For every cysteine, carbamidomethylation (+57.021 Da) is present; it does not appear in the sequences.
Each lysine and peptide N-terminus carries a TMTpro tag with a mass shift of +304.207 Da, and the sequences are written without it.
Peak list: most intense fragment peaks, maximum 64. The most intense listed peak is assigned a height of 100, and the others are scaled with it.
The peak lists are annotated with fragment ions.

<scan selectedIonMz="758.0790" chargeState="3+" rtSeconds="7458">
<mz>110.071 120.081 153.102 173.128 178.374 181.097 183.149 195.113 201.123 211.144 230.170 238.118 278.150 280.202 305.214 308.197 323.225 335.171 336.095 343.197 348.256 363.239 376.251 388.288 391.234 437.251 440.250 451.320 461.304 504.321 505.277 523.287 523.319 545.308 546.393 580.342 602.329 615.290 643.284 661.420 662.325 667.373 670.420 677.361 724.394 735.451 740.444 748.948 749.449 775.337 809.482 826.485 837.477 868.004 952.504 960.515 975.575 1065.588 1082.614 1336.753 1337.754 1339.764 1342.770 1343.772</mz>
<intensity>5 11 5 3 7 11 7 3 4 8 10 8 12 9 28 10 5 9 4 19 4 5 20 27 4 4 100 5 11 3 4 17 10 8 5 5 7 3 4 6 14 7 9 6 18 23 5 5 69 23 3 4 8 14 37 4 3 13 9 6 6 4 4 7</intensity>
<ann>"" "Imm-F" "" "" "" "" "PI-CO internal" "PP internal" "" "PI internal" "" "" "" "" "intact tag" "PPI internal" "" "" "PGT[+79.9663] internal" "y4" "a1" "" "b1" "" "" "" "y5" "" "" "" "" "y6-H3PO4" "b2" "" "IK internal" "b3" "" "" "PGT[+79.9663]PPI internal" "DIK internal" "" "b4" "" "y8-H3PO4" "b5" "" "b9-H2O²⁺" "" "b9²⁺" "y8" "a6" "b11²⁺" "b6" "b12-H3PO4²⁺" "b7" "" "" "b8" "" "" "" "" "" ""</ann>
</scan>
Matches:
#1 AFGSGIDIKPGT[+79.9663]PPIGG: 0.99
Mods: phosphorylation on T12 | Formula: C88[13C]14H165N20[15N]4O31P | Calculated mass: 2271.2161 Da | Precursor error: -0.4 ppm | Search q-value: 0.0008 | Protein: Protein PRRC2C (Prrc2c, Q3TLH4) | Protein positions: 2614-2630 | Taxon: Mus musculus

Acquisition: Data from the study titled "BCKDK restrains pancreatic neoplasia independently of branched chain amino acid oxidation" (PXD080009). The sample analysed here came from Mus musculus. Experimental condition: material: pancreas tissue; extract: phosphopeptide enrichment (Fe-NTA). The sample was digested using trypsin. Measured on Orbitrap Fusion Lumos (HCD).